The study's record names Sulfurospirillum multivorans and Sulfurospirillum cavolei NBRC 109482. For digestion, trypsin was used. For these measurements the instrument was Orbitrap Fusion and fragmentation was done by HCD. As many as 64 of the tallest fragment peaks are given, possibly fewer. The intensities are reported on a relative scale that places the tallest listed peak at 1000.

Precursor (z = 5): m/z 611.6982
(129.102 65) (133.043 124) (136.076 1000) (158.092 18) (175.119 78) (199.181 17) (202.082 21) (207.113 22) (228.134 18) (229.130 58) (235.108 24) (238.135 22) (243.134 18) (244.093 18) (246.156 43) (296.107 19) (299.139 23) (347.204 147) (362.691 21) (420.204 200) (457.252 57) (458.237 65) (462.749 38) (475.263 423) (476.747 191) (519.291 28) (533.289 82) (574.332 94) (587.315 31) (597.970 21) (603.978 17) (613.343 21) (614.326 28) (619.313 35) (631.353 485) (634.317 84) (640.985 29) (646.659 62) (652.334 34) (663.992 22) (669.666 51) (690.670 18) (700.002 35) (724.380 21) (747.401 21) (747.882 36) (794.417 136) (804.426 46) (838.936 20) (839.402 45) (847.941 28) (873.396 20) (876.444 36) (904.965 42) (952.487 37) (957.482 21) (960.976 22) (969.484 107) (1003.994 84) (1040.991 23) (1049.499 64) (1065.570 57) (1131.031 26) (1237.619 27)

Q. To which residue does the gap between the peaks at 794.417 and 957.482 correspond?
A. The gap amounts to 163.065; the matching residue is tyrosine (Y) at residue mass 163.063.

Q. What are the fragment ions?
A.
* 175.119 = y1+ +R
* 246.156 = y2+ +A
* 347.204 = y3+ +T
* 475.263 = y4+ +Q
* 238.135 = y4++
* 574.332 = y5+ +V
* 631.353 = y6+ +G
* 794.417 = y7+ +Y
* 957.482 = y8+ +Y
* 587.315 = b5+
* 724.380 = b6+ +H
* 362.691 = b6++
* 839.402 = b7+ +D
* 420.204 = b7++
* 952.487 = b8+ +L
* 476.747 = b8++
* 1065.570 = b9+ +I
* 533.289 = b9++
* 1237.619 = b11+ +GD
* 619.313 = b11++
* 747.882 = b13++ +KE
* 804.426 = b14++ +I
* 847.941 = b15++ +S
* 904.965 = b16++ +N
* 969.484 = b17++ +E
* 646.659 = b17+++
* 1049.499 = b18++ +C[Carbamidomethyl]
* 700.002 = b18+++
* 1131.031 = b19++ +Y
* 158.092 = y1-NH3+
* 229.130 = y2-NH3+
* 457.252 = y4-H2O+
* 458.237 = y4-NH3+
* 613.343 = y6-H2O+
* 614.326 = y6-NH3+
* 838.936 = b15-H2O++
* 960.976 = b17-NH3++
* 1040.991 = b18-NH3++
* 202.082 = SN internal
* 228.134 = VQ internal
* 243.134 = IE internal
* 244.093 = NE internal
* 133.043 = Imm-C(cam)
* 136.076 = Imm-Y

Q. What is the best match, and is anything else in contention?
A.
  STRIEHDLIGDKEISNEC[Carbamidomethyl]YYGVQTAR	almost certain

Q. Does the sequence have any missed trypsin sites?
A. 2 in total, after R3 and K12.

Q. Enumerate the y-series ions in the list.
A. y1, y2, y3, y4, y5, y6, y7 and y8.

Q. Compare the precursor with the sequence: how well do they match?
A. m/z calculated: 611.6975. Resulting error: +1.1 ppm.

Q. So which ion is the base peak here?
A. m/z 136.076 corresponds to Imm-Y, i.e. the immonium ion of tyrosine.